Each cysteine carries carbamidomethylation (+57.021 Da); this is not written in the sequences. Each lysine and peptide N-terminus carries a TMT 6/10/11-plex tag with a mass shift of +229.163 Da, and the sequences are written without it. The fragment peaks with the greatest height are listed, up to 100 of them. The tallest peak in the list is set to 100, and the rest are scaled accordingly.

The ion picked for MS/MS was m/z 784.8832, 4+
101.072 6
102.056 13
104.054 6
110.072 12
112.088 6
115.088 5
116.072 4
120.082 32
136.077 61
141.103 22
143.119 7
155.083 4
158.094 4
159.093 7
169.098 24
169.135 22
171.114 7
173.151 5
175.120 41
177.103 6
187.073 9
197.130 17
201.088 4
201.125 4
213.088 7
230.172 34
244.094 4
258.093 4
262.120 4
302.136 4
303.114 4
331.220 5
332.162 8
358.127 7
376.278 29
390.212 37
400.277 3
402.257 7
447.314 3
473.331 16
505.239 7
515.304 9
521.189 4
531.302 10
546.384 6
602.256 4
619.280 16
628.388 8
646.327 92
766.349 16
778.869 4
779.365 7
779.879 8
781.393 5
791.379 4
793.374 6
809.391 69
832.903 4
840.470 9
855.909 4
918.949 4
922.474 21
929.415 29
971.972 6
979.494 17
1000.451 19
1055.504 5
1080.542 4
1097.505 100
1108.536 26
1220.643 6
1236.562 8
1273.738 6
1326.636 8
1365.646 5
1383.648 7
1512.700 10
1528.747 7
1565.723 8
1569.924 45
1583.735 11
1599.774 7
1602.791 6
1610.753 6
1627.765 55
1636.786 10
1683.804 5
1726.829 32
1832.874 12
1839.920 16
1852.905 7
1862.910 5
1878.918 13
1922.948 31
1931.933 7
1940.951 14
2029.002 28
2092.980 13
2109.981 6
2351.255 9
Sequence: TAEDYLGEPVTEAVITVPAYFNDSQR plus a sodium ion in place of a proton (+21.982 Da), site not determined 0.90
Source protein: Chaperone protein DnaK (dnaK, Q0K757) | Species: Cupriavidus necator
Fragment assignments:
| m/z | ion |
|---|---|
| 1097.505 | y9 |
| 646.327 | b4 |
| 809.391 | b5 |
| 136.077 | immonium Y |
| 1627.765 | b13 |
| 175.120 | y1 |
| 390.212 | y3 |
| 230.172 | intact tag |
| 1726.829 | b14 |
| 120.082 | immonium F |
| 1922.948 | b16-18 |
| 929.415 | y7 |
| 2029.002 | y18 |
| 1108.536 | b8 |
| 169.098 | internal PA |
| 169.135 | internal PV-28 |
| 141.103 | internal PA-28 |
| 922.474 | b6 |
| 1000.451 | y8 |
| 979.494 | b7 |
| 197.130 | internal PV |
| 766.349 | y6 |
| 1839.920 | b15 |
| 619.280 | y5 |
| 1940.951 | b16 |
| 102.056 | immonium E |
| 1832.874 | y16 |
| 531.302 | b3 |
| 187.073 | internal GE |
| 332.162 | internal PAY |
| 1599.774 | a13 |
| 402.257 | b2 |
| 143.119 | internal LG-28 |
| 505.239 | y4 |
| 171.114 | internal LG |
| 1931.933 | y17 |
| 112.088 | immonium R-17 |
| 101.072 | immonium Q |
| 331.220 | b1 |
| 781.393 | a5 |
| 158.094 | y1-17 |
| 602.256 | y5-17 |
| 262.120 | internal FN |
| 201.088 | internal AE |
| 791.379 | b5-18 |
| 1080.542 | a8 |
| 201.125 | internal VT |

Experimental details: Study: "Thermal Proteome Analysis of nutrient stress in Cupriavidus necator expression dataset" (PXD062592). The sample was prepared from Cupriavidus necator H16. Sample conditions: strain: H16; material: cells. Digestion protease: trypsin. Source instrument: Q Exactive. Note that fragments of known charge are reported as if singly charged.